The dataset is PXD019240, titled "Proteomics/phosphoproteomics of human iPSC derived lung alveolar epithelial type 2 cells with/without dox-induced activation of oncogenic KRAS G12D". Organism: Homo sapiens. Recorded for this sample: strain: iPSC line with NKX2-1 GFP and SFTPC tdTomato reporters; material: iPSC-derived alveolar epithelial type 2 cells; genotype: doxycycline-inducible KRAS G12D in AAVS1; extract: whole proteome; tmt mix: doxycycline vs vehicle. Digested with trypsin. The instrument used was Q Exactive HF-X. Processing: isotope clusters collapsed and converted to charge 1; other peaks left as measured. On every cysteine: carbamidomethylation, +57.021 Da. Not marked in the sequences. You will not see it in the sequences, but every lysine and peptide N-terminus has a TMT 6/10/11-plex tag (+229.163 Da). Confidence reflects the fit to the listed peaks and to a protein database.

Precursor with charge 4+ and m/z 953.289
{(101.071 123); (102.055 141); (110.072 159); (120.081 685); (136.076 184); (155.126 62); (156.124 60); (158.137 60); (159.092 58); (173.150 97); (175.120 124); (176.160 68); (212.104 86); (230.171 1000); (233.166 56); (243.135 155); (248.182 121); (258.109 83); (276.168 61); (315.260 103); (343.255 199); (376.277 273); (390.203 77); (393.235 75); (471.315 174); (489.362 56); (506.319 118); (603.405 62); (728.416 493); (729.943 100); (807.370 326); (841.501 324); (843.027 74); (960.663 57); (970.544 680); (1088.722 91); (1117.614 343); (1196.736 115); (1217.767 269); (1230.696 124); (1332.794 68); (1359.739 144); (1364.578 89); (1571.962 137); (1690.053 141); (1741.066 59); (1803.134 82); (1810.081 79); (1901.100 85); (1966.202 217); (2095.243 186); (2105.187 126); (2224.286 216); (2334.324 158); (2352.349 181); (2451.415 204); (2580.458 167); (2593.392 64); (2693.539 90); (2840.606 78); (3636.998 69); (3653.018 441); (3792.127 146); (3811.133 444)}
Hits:
- LQQELEFLEVQEEYIKDEQKNLK - 99%
Mods: only the fixed ones; Chemical formula: C161[13C]16H285N35[15N]4O52; Matched intensity: 69%; Cleavages seen: 21 of 22; Source protein: 26S proteasome regulatory subunit 6B (PSMC4, P43686); Protein's organism: Homo sapiens; Precursor neutral mass: 3809.127 Da; Stretches of unproven order: Q3-E4
Ions assigned:
376.277,y1
489.362,y2
603.405,y3
960.663,y4
1088.722,y5
1217.767,y6
1332.794,y7
1690.053,y8
1803.134,y9
1966.202,y10
2095.243,y11
2224.286,y12
2352.349,y13
2451.415,y14
2580.458,y15
2693.539,y16
2840.606,y17
343.255,b1
471.315,b2
728.416,b4
841.501,b5
970.544,b6
1117.614,b7
1230.696,b8
1359.739,b9
2593.392,b17
2334.324,y13-H2O
315.260,a1
243.135,int. EL
258.109,int. QE
390.203,int. LEF
101.071,immonium Q
102.055,immonium E
120.081,immonium F
136.076,immonium Y
230.171,cleaved tag